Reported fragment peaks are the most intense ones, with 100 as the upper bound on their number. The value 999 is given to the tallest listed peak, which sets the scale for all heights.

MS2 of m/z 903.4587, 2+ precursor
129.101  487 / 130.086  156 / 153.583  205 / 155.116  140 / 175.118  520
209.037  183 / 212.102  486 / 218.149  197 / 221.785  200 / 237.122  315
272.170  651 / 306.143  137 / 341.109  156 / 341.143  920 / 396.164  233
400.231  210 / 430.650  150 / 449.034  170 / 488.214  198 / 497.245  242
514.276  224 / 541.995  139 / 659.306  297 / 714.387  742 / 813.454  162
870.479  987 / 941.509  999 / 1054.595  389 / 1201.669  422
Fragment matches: 175.118: y1, 212.102: int PN, 237.122: a2, 341.143: int PNE, 400.231: y3, 488.214: int PNEF, 497.245: y4-NH3, 514.276: y4, 714.387: y6, 813.454: y7, 870.479: y8, 941.509: y9, 1054.595: y10, 1201.669: y11
Candidate: TYPNEFLAGVSINPQR
Conf.: 99%
Mods: none; Molecular formula: C81H124N22O25; Precursor error: -4.4 ppm; Matched intensity: 66%; Backbone bonds with an ion: 9 of 15; Organism: Nitrospira moscoviensis; Stretches of unproven order: T1-E5, S11-I12, P14-Q15

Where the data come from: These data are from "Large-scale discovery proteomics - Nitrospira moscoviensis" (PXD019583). The sample was sourced from Nitrospira moscoviensis. Conditions of this sample: run type: fraction series; strain: M-1; genome: NZ_CP011801.1; material: cells; medium: NOB mineral salts medium with nitrite; setting: membrane bioreactor, steady state; extract: soluble protein fraction, high pH reversed-phase fractionated; fraction: high pH fraction 6. Proteolysis was carried out with trypsin. The instrument in this experiment was Q Exactive.